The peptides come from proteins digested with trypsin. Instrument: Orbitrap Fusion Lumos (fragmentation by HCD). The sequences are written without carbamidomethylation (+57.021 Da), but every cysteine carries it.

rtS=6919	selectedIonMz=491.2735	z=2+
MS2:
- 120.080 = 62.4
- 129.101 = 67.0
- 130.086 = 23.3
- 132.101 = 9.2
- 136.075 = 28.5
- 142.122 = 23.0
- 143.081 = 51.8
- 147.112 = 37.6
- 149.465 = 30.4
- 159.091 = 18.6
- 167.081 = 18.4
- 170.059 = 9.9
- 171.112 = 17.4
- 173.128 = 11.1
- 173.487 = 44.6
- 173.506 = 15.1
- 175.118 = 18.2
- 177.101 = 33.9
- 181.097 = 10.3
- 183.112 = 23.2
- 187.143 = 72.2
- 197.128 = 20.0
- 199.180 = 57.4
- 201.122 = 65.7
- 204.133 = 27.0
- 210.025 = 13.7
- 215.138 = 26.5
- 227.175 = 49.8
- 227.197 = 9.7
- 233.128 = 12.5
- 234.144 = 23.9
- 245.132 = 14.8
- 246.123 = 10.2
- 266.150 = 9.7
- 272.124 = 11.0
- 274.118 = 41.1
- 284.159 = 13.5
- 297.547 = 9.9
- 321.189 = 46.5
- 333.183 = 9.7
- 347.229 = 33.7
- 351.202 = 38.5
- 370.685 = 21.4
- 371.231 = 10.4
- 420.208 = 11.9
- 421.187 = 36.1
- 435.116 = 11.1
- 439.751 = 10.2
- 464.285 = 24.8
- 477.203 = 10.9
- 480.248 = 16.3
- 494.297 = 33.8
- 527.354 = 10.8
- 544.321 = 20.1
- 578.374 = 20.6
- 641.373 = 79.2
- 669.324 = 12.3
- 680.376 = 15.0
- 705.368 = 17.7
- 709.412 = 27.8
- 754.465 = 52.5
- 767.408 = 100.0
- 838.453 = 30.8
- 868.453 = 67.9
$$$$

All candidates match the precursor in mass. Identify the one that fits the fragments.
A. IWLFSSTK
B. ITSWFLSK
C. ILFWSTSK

ITSWFLSK, candidate B. Matched b and y ions stand at 2 for A, 8 for B and 4 for C.

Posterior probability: 0.99
Annotated peaks: 767.41 y6, 187.14 a2, 868.45 y7, 129.10 y1-H2O, 120.08 immonium F, 147.11 y1, 421.19 SWF internal, 494.30 y4, 347.23 y3, 215.14 b2, 234.14 y2, 130.09 y1-NH3, 197.13 b2-H2O, 159.09 immonium W, 680.38 y5, 284.16 b3-H2O